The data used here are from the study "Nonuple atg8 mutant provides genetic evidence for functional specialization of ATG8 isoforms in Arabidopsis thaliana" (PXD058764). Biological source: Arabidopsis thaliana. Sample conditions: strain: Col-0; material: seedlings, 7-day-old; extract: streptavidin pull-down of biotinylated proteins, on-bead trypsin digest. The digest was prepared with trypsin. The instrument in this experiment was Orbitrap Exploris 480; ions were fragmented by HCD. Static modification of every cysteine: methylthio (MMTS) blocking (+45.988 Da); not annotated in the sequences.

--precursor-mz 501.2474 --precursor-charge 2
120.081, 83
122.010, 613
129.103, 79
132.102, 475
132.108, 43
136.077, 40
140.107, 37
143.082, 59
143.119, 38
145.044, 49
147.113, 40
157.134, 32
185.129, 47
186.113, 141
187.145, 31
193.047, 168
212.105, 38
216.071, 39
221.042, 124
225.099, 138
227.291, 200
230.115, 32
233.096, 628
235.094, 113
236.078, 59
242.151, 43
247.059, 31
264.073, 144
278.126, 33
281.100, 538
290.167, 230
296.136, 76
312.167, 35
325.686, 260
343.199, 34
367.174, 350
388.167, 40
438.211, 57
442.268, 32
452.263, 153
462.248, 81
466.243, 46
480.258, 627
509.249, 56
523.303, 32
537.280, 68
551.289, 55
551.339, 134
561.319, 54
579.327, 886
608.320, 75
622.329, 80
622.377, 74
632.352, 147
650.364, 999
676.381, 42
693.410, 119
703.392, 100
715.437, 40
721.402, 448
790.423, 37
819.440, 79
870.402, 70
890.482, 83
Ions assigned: 650.364 = b7; 579.327 = b6; 480.258 = b5; 281.100 = y2; 132.102 = y1; 721.402 = b8; 367.174 = b4; 325.686 = b7^2+; 290.167 = b6^2+; 193.047 = AC-28 internal; 452.263 = a5; 632.352 = b7-18; 225.099 = b2; 221.042 = AC internal; 693.410 = a8; 703.392 = b8-18; 462.248 = b5-18; 296.136 = b3; 870.402 = b9; 143.082 = AA internal; 561.319 = b6-18; 185.129 = AL internal; 242.151 = VAA internal; 212.105 = SAA-18 internal; 343.199 = SAAL internal; 278.126 = b3-18; 157.134 = AL-28 internal; 230.115 = SAA internal
Possible peptides: {"HSAALVAACI": "very strong, 99%"}
Chemical formula: C42H72N12O12S2
Cleavages seen: 8 of 9
Neutral mass: 1000.480 Da
Cleavage: one end was not made by the enzyme